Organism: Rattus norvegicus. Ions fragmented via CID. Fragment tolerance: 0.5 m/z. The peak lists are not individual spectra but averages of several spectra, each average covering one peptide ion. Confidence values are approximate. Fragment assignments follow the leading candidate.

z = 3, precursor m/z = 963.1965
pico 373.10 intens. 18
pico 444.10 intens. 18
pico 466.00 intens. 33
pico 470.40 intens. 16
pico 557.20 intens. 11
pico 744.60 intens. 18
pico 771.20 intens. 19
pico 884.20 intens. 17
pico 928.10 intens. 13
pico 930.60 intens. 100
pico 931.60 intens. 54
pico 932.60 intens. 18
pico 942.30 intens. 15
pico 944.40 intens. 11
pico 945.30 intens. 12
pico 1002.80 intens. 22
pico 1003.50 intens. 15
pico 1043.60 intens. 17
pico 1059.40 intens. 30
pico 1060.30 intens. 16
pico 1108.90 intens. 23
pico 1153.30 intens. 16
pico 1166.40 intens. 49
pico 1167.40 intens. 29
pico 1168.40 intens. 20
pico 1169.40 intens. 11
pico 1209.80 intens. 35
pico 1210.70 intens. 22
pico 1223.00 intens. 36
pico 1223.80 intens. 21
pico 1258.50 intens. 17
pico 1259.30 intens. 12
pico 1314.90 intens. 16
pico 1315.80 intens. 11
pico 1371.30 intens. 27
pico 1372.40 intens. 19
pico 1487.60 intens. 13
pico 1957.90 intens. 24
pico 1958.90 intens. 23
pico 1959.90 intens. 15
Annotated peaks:
  470.40 y4
  930.60 y8
  466.00 y8^2
  1043.60 y9 +L
  1002.80 y17^2
  1059.40 y18^2 +L
  1108.90 y19^2 +V
  1166.40 y20^2 +D
  1223.00 y21^2 +L
  444.10 b5
  557.20 b6 +L
  771.20 b8 +DV
  884.20 b9 +L
  1487.60 b14
  744.60 b14^2
  1957.90 b18
  1153.30 b21^2 +PHI
  1209.80 b22^2 +L
  1314.90 b24^2 +PL
  1371.30 b25^2 +L
  373.10 y3 or b4
  1258.50 y22^2 or b23^2
  931.60 y8 13C
  1958.90 b18 13C
Putative peptide: C[Pyro-carbamidomethyl]SAAALDVLANVYRDELLPHILPLLK (confidence 99%)
Modified residues: cyclised carbamidomethylation on C1
Calculated mass: 2886.5677 Da
Matched intensity: 71%
Backbone bonds with an ion: 12 of 25
Residues whose order the peaks leave open: C1-A5, A10-R14, D15-L17, P19-I21, P23-L24